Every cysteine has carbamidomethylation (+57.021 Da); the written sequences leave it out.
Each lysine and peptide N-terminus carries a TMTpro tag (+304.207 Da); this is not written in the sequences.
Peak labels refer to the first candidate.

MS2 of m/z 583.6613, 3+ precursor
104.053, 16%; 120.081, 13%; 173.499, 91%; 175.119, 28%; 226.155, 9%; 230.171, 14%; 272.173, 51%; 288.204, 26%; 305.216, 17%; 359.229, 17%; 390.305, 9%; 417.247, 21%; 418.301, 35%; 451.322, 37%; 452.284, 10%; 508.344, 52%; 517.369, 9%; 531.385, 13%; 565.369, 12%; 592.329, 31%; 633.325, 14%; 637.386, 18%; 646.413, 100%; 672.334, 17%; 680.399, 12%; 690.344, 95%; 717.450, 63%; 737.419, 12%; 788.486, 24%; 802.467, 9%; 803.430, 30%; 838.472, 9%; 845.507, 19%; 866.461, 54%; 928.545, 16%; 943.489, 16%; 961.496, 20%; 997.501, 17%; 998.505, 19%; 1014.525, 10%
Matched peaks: b3 at 646.413 | y6 at 690.344 | b4 at 717.450 | b1 at 418.301 | y7 at 803.430 | y1 at 175.119 | y2 at 288.204 | b5 at 788.486 | y3 at 417.247 | y9 at 961.496 | b6 at 845.507 | y6-18 at 672.334 | intact tag at 305.216 | y9-18 at 943.489 | b7-18 at 928.545 | y5 at 633.325 | b2 at 531.385 | y10-18 at 1014.525 | a1 at 390.305
Putative peptide: LIDAAGTLGTDELR, probability 0.99
Monoisotopic mass: 1747.9641 Da
Precursor error: -1.1 ppm
Share of listed intensity explained: 53%
Source protein: Ribosomal biogenesis protein LAS1L (Las1l, A2BE28)
Organism: Mus musculus
Order not fixed by the main ion series: T10-D11
Likely interfering peptide: FIDGEMLEGK (3+, m/z 582.99): y1 at 451.322 | y2 at 508.344 | b2 at 565.369 | y3 at 637.386 | b3 at 680.399 | b4 at 737.419 | b5 at 866.461 | b6 at 997.501

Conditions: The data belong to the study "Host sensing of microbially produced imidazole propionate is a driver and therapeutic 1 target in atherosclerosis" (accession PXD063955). Biological source: Mus musculus. Enzyme: trypsin. Instrument and fragmentation method: Orbitrap Fusion, HCD.